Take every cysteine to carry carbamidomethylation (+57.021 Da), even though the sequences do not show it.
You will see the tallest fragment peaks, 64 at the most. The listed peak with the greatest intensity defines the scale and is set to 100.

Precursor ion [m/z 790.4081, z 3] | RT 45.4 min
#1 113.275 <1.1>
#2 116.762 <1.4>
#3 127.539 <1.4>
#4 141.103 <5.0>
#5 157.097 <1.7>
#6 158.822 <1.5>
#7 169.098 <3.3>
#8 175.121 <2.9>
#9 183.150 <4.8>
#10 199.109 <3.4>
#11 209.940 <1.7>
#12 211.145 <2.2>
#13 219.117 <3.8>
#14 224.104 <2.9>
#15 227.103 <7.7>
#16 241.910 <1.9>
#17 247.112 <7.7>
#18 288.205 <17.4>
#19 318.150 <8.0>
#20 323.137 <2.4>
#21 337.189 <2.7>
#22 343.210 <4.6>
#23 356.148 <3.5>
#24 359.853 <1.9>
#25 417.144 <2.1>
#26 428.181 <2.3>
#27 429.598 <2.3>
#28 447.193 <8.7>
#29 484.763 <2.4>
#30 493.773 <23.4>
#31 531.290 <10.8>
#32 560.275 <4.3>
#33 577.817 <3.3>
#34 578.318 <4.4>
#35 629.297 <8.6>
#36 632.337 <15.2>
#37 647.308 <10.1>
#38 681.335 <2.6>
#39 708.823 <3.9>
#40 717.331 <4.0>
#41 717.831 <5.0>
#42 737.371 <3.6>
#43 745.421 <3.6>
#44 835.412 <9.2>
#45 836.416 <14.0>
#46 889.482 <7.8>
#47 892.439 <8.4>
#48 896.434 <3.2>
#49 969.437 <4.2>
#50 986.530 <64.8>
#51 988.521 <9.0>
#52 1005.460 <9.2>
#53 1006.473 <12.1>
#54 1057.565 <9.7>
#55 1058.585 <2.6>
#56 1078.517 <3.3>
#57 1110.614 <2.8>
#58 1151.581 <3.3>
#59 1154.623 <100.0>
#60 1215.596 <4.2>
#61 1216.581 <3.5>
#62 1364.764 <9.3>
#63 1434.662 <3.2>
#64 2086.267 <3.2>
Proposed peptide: M[Oxidation]VAEISPSSSPLPAPGSLTSTPAR (confidence 0.99)
Formula: C101H169N27O36S
Mass error: +3.4 ppm
Cleavages seen: 15 of 23
From protein: SH3 and cysteine-rich domain-containing protein (STAC, Q99469)
Species: Homo sapiens
Precursor neutral mass: 2368.202 Da
What each peak is:
ion	m/z
y1	175.121
y3	343.210
y5	531.290
y6	632.337
y7	745.421
y9	889.482
y10	986.530
y10++	493.773
y11	1057.565
y12	1154.623
y12++	577.817
y14	1364.764
b2	247.112
b3	318.150
b4	447.193
b5	560.275
b6	647.308
b10	1005.460
b12	1215.596
y10-H2O++	484.763
b6-H2O	629.297
a2	219.117
internal-PA-CO	141.103
internal-PA	169.098
internal-PL-CO	183.150
internal-TP	199.109
internal-PL	211.145
y12++ M+1	578.318

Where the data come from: This one is from Homo sapiens. Method used for fragmentation: HCD.